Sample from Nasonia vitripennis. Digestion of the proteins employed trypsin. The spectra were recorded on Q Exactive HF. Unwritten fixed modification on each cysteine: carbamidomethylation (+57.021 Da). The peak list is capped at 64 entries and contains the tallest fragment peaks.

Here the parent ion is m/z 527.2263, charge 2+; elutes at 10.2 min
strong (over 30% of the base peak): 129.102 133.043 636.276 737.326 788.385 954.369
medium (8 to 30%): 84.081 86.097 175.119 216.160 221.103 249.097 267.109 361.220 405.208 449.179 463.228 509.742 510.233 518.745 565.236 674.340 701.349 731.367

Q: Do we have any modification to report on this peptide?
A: No reportable modification.

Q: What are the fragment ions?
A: y1 +R (175.119), y3 +TE (405.208), y4 +C (565.236), y5 +A (636.276), y6 +T (737.326), y7 2+ +C (449.179), y8 +G (954.369), a2 (129.102), immonium C(cam) (133.043)

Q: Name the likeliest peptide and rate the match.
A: VGCTACTER, 99%
Probably mixed in: EHGGPTDSVR [z=2] - b2 (267.109), y3 (361.220), y6 (674.340), y7 (731.367), y8 (788.385)